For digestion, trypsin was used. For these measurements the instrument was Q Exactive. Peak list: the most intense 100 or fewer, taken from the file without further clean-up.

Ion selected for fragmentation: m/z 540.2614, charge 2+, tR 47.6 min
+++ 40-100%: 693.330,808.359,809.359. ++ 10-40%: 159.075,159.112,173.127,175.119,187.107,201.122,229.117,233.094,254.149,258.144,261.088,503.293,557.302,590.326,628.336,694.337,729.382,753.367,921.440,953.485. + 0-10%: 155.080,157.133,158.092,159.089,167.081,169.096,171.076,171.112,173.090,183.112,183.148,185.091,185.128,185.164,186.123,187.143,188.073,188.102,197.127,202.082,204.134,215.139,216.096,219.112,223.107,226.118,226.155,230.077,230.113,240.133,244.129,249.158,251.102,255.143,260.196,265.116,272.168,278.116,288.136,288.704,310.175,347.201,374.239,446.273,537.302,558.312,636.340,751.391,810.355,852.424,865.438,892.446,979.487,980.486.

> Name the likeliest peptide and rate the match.
GTLDCSGVTAR
Confidence in the match: near certain, 99%
Lower-ranked matches: none

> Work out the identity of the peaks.
808.36 (y8), 693.33 (y7), 809.36 (y8 13C), 590.33 (y6), 175.12 (y1), 694.34 (y7 13C), 921.44 (y9), 159.08 (b2), 254.15 (b3-H2O), 503.29 (y5), 258.14 (internal GVT), 240.13 (internal GVT-H2O), 158.09 (y1-NH3), 244.13 (internal SGV), 226.12 (internal SGV-H2O), 446.27 (y4), 347.20 (y3)